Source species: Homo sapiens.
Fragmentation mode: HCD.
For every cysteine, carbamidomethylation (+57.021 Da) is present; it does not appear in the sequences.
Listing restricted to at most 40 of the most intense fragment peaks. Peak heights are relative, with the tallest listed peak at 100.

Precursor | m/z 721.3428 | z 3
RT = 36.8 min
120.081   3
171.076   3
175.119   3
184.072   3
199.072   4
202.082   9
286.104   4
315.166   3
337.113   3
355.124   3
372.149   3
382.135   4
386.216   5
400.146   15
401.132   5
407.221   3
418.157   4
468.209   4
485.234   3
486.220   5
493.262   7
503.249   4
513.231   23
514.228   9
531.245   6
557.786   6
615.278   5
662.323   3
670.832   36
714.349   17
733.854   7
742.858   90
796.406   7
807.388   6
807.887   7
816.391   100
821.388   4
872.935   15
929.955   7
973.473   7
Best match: ESSNLFGSPEEATPSSRPNR, probability 0.99
Mods: none
Elemental formula: C89H140N28O35
Calculated mass: 2161.0036 Da
Mass error: +1.4 ppm
Backbone bonds with an ion: 12 of 19
Organism: Homo sapiens
Observed mass: 2161.007 Da
Order not fixed by the main ion series: E1-S2, P9-E10, A12-T13, P14-R17, P18-N19
Peak assignments:
mz,ion
120.081,immonium F
175.119,y1
184.072,int SN-H2O
199.072,b2-H2O
202.082,int SN
286.104,b3-H2O
315.166,int SNL
386.216,y3
400.146,b4-H2O
401.132,b4-NH3
407.221,y7++
418.157,b4
493.262,y9++
503.249,a5
513.231,b5-H2O
531.245,b5
557.786,y10++
662.323,y12-NH3++
670.832,y12++
714.349,y13++
733.854,y14-H2O++
742.858,y14++
796.406,y7-NH3
807.388,y15-H2O++
807.887,y15-NH3++
816.391,y15++
872.935,y16++
929.955,y17++
973.473,y18++